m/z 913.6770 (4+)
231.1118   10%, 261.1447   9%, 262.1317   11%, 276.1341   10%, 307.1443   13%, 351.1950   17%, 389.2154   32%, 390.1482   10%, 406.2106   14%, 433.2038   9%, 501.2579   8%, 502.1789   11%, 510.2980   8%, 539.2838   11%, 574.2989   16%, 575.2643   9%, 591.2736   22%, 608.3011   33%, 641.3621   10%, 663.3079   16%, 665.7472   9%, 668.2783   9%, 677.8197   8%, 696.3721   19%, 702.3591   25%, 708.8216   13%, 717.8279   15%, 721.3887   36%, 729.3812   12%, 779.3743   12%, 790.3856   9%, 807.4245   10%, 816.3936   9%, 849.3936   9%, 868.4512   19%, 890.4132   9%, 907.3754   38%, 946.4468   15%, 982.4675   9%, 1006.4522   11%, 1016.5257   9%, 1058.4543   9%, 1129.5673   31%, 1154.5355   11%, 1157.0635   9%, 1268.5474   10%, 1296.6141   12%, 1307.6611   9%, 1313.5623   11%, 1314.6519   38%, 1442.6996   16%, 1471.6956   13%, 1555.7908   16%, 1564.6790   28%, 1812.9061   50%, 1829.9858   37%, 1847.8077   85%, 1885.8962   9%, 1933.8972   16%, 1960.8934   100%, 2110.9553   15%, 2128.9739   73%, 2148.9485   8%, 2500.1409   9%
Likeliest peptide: no peptide assigned

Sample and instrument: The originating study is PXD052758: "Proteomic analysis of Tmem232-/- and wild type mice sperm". Organism: Mus musculus. Recorded for this sample: material: sperm from caudal epididymis; time: 8 weeks old; multiplexed genotypes: Tmem232 knockout and wild type. Digestion was done with trypsin. These spectra were measured on timsTOF Pro. These are deconvoluted peaks, so an ion of higher charge, the precursor included, can appear at its 1+ m/z.